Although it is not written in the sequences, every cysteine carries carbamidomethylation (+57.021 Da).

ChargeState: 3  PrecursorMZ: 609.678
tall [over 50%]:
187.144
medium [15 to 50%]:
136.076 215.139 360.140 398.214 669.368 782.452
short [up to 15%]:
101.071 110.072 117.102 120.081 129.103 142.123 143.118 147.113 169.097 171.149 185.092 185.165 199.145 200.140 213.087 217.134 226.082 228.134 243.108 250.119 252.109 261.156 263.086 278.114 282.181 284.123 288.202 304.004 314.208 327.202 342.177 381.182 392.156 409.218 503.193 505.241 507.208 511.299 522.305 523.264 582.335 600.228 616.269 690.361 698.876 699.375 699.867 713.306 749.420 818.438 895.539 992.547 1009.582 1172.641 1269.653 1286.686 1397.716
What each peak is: 147.113 [y1], 261.156 [y2], 398.214 [y3], 511.299 [y4], 582.335 [y5], 669.368 [y6], 782.452 [y7], 895.539 [y8], 1009.582 [y9], 1172.641 [y10], 1286.686 [y11], 215.139 [b2], 314.208 [b3], 818.438 [b7], 129.103 [y1-H2O], 992.547 [y9-NH3], 1269.653 [y11-NH3], 1397.716 [y12-NH3], 698.876 [y12-H2O^2], 187.144 [a2], 171.149 [VV-CO internal], 199.145 [VV internal], 200.140 [VQ-CO internal], 228.134 [VQ internal], 243.108 [QN internal], 250.119 [NY-CO internal], 252.109 [HN internal], 278.114 [NY internal], 327.202 [VVQ internal], 342.177 [VQN internal], 392.156 [NYN internal], 409.218 [SAIH internal], 505.241 [VQNY internal], 101.071 [imm Q], 110.072 [imm H], 136.076 [imm Y], 699.375 [y12-H2O^2 iso1]
ID: TLVVQNYNILSAIHNK
Confidence: near certain, 99%
Chemical formula: C82H135N23O24
Calculated monoisotopic mass: 1826.0050 Da
Explained intensity: 77%
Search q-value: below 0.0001
Protein: Uncharacterized protein (HCBAA847_2126, A0AAI8QHS9)
Organism: Helicobacter cinaedi
Precursor neutral mass: 1826.012 Da
Probable co-eluting peptide: DSNDPAIFPDE, charge 2, m/z 610.26; its peaks: 263.086 [y2], 360.140 [y3], 507.208 [y4], 600.228 [b6], 713.306 [b7]

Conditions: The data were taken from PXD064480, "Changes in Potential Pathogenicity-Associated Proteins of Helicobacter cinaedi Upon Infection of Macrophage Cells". Sample from Helicobacter cinaedi CCUG 18818 = ATCC BAA-847. The sample: strain: ATCC BAA-847. The digest was prepared with trypsin. Measured on Q Exactive HF.